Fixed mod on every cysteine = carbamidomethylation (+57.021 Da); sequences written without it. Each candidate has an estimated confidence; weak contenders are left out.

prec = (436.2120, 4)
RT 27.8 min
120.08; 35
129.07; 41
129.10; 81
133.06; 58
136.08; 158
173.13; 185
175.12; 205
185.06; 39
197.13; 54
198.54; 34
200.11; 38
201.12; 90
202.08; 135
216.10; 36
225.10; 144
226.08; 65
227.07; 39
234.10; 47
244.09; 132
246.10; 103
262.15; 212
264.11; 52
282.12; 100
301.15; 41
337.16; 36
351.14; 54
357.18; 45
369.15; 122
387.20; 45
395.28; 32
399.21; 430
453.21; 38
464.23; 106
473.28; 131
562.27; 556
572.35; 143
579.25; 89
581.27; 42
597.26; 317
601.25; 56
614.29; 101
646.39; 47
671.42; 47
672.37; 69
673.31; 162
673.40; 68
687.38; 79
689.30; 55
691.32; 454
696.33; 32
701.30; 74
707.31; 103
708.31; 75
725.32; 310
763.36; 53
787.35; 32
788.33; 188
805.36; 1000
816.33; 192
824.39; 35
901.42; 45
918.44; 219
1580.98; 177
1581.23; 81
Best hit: VGSHSIDQINEYHSR
Estimated confidence: 99%
Alternative assignments: none found
PTMs: none
Chemical formula: C73H112N24O26
Calculated mass: 1740.8180 Da
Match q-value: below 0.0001
Observed mass: 1740.819 Da
Residues whose order the peaks leave open: V1-I6
What each peak is: {"y6": 805.36, "y4": 562.27, "y5": 691.32, "y3": 399.21, "y7": 918.44, "y2": 262.15, "y1": 175.12, "y6-NH3": 788.33, "int SI-CO": 173.13, "y5-H2O": 673.31, "Y immonium": 136.08, "int SH": 225.10, "int DQ": 244.09, "int GSHS": 369.15, "int GSH": 282.12, "int SI": 201.12, "a2": 129.10, "int GSH-H2O": 264.11, "y7-NH3": 901.42, "int IDQ": 357.18, "y9(2+)": 581.27, "int HSID": 453.21, "y3(2+)": 200.11, "y5-H2O(2+)": 337.16, "int DQ-CO": 216.10, "b8": 824.39, "b7": 696.33, "y6-H2O": 787.35}

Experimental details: The sample was prepared from Schistosoma mansoni. Conditions of this sample: material: esophageal fragment; time: adult, 45 days after mouse infection. Protease: trypsin.